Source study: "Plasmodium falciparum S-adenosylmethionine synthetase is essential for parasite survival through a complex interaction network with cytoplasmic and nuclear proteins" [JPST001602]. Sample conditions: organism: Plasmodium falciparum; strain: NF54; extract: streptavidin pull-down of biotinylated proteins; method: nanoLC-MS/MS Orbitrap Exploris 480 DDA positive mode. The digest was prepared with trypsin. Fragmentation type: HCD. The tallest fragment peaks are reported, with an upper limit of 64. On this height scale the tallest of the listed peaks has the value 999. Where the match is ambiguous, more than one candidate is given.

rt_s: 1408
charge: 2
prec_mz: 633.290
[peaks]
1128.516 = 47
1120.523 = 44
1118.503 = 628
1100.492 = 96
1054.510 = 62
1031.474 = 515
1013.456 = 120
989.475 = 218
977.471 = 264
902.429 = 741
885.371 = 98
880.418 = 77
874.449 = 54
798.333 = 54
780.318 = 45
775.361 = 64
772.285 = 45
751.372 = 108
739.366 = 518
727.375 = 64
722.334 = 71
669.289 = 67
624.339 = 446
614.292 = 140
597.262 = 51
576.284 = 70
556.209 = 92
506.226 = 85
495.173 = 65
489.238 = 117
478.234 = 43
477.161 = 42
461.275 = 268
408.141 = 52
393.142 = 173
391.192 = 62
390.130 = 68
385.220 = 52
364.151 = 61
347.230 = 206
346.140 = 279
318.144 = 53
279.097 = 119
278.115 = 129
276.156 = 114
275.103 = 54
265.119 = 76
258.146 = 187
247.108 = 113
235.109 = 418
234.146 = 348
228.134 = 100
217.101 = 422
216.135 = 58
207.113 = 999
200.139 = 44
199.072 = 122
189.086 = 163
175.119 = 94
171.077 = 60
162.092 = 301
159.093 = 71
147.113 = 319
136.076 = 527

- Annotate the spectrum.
  147.113: y1, 234.146: y2, 347.230: y3, 461.275: y4, 624.339: y5, 739.366: y6, 902.429: y7, 1031.474: y8, 1118.503: y9, 235.109: b2, 364.151: b3, 216.135: y2-18, 722.334: y6-17, 1013.456: y8-18, 1100.492: y9-18, 217.101: b2-18, 346.140: b3-18, 207.113: a2, 200.139: NL-28 internal, 228.134: NL internal, 278.115: YN internal, 279.097: YD internal, 390.130: EYD-18 internal, 393.142: DYN internal, 408.141: EYD internal, 478.234: YNLS internal, 495.173: SEYD internal, 506.226: DYNL internal, 556.209: YDYN internal, 136.076: immonium Y

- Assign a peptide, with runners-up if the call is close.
  FSEYDYNLSK - secure, 99%
Probably mixed in: RIDNDLFDEK (2+, m/z 632.81): 276.156: y2, 385.220: b3, 614.292: b5, 727.375: b6, 874.449: b7, 989.475: b8